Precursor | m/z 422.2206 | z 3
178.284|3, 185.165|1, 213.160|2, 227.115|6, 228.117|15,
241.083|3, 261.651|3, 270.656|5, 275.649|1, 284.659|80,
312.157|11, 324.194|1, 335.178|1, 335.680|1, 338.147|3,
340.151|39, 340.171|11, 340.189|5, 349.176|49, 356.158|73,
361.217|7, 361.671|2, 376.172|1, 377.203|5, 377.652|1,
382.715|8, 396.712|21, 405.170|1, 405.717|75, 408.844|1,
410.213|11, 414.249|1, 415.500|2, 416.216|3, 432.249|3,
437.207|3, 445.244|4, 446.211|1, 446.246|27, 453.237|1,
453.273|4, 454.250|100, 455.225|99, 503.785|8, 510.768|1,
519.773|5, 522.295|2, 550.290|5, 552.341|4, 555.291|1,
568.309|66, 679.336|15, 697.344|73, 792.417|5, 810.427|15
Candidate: EEVPLELVEAH
Match confidence: confident
Also possible: n/a
Modifications: none | Elemental formula: C56H89N13O20 | Precursor mass error: +4.2 ppm | Matched intensity: 70% | Order not fixed by the main ion series: P4-L5, A10-H11
Explained peaks:
ion	m/z
int. LV-CO	185.165
int. LV	213.160
y2	227.115
y4 2+	228.117
b2-H2O	241.083
y5 2+	284.659
y3-H2O	338.147
b3-H2O	340.151
y6-H2O 2+	340.171
int. PLE	340.189
y6 2+	349.176
y3	356.158
precursor-H2O 3+	416.216
b4-H2O	437.207
y8-H2O 2+	445.244
int. PLEL	453.273
y8 2+	454.250
y4	455.225
y9 2+	503.785
b5-H2O	550.290
int. PLELV	552.341
b6-H2O	679.336
b6	697.344
b7-H2O	792.417
b7	810.427

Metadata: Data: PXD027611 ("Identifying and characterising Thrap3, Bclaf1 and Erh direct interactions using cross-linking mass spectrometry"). Species sampled: Mus musculus. The sample: strain: mouse embryonic stem cells; material: nuclear extract; treatment: DSSO cross-linking; extract: anti-ARID1A immunoprecipitation, high-pH reversed-phase fractionated. Digest: trypsin. Instrument: Orbitrap Fusion Lumos, CID.